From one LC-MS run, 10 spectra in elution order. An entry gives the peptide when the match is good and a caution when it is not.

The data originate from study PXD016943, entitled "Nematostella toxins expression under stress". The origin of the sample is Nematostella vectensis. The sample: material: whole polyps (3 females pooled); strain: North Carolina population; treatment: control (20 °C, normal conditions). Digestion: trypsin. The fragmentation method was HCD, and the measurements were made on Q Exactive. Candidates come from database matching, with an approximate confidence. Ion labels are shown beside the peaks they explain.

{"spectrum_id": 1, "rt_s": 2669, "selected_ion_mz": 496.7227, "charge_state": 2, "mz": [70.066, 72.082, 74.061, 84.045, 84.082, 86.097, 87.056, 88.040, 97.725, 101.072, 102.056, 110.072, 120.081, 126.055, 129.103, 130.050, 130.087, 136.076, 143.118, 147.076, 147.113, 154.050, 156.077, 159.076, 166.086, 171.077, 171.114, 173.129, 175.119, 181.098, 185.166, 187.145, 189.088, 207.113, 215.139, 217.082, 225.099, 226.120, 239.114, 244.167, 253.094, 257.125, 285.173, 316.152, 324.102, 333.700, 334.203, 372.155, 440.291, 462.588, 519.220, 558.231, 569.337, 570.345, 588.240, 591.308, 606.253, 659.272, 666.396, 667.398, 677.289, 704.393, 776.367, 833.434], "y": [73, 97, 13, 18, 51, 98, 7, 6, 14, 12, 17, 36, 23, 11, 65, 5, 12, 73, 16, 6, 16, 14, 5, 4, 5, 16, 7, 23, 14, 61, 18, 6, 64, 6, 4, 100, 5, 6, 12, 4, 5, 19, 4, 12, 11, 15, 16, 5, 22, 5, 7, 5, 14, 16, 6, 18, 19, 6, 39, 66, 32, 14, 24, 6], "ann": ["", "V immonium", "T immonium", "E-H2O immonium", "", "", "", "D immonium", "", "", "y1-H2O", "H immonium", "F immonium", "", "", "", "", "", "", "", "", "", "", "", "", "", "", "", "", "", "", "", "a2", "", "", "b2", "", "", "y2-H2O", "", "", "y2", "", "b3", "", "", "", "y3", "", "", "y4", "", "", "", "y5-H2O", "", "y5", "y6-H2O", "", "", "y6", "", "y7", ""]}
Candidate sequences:
#1 SEVASFDHT (99%)
Modifications: none; Monoisotopic mass: 991.4247 Da; Explained intensity: 36%; Source protein: Thypedin (NEMVEDRAFT_v1g238389, A7RHW3)

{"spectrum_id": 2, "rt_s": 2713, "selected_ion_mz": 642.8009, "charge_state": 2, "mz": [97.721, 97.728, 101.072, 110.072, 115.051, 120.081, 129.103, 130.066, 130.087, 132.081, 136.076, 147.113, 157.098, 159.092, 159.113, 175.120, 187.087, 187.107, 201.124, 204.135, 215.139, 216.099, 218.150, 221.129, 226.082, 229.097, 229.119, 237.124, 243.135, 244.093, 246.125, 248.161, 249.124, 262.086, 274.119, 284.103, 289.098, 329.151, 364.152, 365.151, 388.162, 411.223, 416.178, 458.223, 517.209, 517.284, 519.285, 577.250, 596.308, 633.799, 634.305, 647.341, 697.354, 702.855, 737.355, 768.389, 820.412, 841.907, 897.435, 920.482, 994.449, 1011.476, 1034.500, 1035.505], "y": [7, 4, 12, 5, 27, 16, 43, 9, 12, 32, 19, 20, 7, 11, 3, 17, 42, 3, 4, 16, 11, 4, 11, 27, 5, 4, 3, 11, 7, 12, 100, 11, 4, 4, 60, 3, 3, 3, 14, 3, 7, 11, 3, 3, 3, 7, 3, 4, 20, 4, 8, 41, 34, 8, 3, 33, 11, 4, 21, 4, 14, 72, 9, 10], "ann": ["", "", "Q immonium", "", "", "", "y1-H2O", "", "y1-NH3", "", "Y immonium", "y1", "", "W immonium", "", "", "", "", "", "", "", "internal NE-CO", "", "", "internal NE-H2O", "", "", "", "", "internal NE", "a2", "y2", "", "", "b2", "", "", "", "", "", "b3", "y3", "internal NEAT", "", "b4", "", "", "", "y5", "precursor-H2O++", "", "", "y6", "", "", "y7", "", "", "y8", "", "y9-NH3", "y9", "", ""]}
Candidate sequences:
#1 SWNEATGQYTK (99%)
Modifications: none; Monoisotopic mass: 1283.5782 Da; Explained intensity: 56%; Source protein: Guanylate-binding protein (NEMVEDRAFT_v1g200212, A7RPM0)

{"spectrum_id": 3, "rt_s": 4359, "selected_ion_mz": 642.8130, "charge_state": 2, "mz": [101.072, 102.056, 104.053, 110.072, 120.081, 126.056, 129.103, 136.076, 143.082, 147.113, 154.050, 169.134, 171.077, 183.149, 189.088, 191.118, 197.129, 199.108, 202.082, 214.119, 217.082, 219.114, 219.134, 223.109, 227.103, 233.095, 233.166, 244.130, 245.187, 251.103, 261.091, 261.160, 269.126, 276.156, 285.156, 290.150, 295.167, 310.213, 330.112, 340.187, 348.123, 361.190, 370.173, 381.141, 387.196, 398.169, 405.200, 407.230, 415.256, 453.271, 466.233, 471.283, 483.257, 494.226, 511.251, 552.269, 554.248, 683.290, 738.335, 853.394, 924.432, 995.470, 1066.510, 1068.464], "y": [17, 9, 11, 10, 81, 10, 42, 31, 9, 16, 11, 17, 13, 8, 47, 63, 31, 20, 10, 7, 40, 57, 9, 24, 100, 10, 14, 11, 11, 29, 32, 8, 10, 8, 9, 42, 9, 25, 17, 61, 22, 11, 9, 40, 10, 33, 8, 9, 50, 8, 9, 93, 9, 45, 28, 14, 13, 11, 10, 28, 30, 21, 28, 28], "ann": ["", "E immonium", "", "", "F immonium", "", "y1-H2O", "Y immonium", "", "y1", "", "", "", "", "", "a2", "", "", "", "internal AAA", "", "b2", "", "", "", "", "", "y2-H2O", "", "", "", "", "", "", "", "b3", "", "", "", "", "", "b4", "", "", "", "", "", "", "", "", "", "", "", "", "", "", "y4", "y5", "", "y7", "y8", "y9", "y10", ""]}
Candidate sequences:
#1 AFAAAGIEYEDK (99%)
Modifications: none; Monoisotopic mass: 1283.6034 Da; Explained intensity: 32%

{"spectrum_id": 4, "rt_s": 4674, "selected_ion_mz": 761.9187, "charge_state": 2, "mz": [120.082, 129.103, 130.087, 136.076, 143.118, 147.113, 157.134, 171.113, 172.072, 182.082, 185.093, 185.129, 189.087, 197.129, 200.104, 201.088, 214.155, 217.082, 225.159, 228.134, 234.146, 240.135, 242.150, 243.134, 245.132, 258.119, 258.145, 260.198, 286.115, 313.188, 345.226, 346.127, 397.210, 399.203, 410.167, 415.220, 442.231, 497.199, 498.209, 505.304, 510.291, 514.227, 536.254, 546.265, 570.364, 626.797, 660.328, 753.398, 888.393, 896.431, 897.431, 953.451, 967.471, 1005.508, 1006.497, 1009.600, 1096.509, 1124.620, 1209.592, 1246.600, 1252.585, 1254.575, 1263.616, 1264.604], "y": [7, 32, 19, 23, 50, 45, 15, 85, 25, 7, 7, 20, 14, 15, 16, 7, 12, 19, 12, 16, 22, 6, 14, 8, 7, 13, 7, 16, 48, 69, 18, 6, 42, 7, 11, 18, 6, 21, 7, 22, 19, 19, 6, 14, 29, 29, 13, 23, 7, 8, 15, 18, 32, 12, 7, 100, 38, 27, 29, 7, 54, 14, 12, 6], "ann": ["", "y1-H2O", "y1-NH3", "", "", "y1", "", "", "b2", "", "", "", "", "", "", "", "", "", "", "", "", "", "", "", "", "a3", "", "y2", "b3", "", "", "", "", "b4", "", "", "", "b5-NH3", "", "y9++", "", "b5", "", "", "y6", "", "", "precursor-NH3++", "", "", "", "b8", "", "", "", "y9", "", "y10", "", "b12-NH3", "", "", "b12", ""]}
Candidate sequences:
#1 NGNLDPWRPGGVLK (99%)
Modifications: none; Monoisotopic mass: 1521.8052 Da; Explained intensity: 36%; Source protein: Dipeptidyl peptidase 2 (NEMVEDRAFT_v1g84126, A7RK54)

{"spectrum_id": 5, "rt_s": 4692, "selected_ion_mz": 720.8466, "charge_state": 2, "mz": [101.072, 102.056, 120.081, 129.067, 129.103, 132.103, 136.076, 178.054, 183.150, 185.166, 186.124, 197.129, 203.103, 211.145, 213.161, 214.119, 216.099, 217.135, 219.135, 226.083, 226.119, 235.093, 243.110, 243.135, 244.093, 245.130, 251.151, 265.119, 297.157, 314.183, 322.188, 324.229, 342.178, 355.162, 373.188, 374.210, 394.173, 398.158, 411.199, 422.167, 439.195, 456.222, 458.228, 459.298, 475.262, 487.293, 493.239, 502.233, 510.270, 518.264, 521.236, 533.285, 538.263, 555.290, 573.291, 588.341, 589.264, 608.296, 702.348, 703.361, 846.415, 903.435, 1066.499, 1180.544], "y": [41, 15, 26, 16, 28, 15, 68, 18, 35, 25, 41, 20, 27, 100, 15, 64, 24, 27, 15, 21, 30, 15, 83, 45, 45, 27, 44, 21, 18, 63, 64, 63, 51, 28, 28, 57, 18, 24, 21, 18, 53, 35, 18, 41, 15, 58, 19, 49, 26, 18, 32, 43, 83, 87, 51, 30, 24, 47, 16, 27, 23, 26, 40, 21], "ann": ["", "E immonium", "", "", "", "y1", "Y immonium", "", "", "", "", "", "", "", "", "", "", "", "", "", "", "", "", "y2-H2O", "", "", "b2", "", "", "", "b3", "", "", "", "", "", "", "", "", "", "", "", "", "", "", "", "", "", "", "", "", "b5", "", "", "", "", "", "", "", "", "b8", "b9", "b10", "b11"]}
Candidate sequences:
#1 IHAPNPTDGYNEI (99%)
Modifications: none; Monoisotopic mass: 1439.6681 Da; Explained intensity: 18%; Source protein: Uncharacterized protein (NEMVEDRAFT_v1g243058, A7S5T2)

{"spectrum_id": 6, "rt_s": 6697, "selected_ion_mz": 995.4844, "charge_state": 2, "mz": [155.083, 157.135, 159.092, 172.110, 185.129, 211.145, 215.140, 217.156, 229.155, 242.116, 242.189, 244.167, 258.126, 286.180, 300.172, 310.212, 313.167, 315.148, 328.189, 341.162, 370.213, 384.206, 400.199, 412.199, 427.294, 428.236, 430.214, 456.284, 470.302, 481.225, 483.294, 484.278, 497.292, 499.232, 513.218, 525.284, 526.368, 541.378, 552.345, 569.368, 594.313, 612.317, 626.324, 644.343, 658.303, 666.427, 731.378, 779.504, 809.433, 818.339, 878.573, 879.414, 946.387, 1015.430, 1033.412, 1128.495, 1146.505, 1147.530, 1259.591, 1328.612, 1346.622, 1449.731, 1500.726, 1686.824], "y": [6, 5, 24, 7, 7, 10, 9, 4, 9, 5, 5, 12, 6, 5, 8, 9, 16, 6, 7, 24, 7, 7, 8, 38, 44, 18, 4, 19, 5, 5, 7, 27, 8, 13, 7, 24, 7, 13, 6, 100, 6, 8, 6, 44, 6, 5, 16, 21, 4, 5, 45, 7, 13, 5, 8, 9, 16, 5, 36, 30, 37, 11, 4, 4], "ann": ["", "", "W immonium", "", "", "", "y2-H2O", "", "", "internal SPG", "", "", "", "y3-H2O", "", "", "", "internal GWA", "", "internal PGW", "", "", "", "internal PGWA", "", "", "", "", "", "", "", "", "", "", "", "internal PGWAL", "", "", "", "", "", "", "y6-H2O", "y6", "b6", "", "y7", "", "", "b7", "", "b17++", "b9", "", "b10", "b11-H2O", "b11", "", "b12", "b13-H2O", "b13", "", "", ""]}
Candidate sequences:
#1 VYGSHNC(cam)GASLLSPGWALT (90%)
Modifications: carbamidomethylation on C7; Monoisotopic mass: 1988.9414 Da; Explained intensity: 41%; Source protein: Peptidase S1 domain-containing protein (NEMVEDRAFT_v1g199428, A7RMT5)

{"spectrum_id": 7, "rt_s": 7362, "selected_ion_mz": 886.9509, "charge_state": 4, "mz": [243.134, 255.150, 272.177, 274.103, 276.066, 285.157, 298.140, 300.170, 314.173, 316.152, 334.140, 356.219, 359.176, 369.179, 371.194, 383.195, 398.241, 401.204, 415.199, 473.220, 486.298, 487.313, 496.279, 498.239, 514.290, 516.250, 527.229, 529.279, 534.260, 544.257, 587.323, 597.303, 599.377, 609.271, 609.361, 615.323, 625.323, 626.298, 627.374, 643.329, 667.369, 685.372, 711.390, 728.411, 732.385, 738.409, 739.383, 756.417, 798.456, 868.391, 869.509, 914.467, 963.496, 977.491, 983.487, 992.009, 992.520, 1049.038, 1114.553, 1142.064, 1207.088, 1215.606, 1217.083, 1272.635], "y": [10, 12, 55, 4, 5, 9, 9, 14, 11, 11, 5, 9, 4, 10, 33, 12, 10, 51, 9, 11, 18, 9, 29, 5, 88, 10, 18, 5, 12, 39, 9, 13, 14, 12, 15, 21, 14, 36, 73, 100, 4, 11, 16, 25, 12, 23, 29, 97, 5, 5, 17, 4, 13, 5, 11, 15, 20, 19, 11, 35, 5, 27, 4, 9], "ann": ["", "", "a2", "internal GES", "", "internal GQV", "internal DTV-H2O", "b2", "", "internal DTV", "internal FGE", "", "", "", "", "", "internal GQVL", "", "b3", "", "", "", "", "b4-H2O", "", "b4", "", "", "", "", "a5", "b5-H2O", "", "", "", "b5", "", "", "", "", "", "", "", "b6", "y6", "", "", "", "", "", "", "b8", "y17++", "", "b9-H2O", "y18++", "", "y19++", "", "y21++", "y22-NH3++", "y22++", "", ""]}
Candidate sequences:
#1 WIDTVLGESIFGENGGVDTVHQTLKDGQVLC(cam)R isolated at M+1 (90%)
Modifications: carbamidomethylation on C31; Monoisotopic mass: 3542.7464 Da; Explained intensity: 28%; Source protein: Calponin-homology (CH) domain-containing protein (NEMVEDRAFT_v1g88915, A7RPB8)

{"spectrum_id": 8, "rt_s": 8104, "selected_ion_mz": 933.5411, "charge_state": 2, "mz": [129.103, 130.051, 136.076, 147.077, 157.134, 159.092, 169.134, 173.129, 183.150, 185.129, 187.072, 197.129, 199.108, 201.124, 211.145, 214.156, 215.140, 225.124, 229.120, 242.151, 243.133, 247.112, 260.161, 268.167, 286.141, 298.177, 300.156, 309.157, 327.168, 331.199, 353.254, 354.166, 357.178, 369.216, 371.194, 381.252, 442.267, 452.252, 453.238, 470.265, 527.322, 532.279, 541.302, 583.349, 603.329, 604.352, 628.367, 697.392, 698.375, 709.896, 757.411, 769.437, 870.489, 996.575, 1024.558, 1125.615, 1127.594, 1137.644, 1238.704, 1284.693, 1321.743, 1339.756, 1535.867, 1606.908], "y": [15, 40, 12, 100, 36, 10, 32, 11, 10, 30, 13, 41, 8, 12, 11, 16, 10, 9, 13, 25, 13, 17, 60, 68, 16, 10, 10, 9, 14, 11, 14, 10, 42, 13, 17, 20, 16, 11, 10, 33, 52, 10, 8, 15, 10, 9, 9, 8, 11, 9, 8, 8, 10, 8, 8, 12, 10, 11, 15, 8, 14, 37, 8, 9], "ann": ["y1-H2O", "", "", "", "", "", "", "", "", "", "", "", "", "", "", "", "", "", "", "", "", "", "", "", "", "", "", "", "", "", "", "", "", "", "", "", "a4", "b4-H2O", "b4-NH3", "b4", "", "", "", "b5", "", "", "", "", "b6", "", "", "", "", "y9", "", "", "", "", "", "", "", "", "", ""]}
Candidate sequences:
#1 NLIELDVALIQVSPPDK isolated at M+2 (35%)

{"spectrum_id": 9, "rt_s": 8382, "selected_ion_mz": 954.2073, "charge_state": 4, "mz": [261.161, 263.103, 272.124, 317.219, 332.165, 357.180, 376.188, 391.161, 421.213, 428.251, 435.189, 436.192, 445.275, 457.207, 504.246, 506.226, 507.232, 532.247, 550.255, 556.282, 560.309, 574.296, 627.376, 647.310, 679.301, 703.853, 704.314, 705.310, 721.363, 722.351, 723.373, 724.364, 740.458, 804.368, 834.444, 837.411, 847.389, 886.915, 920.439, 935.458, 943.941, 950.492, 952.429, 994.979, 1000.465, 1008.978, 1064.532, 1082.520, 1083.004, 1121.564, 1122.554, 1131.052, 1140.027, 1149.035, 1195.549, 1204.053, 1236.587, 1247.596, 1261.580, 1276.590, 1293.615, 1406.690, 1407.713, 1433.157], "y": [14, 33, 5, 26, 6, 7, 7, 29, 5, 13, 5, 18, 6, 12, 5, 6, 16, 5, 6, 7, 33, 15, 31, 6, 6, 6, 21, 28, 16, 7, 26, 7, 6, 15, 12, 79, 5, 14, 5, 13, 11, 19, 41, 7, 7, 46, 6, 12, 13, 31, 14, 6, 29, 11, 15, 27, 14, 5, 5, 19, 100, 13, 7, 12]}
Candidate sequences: not identified

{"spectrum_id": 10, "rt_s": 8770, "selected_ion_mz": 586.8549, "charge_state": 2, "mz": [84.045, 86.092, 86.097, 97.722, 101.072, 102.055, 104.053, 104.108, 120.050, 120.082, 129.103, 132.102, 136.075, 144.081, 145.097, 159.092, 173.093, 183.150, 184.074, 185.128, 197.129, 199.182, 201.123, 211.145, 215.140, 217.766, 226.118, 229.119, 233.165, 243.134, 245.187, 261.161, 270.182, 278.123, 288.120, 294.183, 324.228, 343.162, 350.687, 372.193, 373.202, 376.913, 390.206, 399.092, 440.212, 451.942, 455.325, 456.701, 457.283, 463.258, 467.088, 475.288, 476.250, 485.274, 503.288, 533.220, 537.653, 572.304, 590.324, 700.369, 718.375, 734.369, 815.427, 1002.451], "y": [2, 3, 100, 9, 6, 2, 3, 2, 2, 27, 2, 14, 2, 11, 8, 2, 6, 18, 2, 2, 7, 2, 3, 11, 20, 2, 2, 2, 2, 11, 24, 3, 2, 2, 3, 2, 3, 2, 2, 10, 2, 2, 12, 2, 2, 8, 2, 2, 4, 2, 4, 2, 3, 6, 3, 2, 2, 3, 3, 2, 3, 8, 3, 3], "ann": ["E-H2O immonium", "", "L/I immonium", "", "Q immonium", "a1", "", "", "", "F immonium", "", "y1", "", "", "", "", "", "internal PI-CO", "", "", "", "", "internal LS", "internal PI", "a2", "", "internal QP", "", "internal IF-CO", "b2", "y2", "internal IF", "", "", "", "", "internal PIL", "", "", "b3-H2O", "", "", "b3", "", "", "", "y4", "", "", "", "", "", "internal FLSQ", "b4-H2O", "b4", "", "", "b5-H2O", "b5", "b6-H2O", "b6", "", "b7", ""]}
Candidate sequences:
#1 EIFLSQPILL (99%)
Modifications: none; Monoisotopic mass: 1171.6853 Da; Explained intensity: 71%; Source protein: Serine/threonine-protein phosphatase (NEMVEDRAFT_v1g240980, A7RVJ0)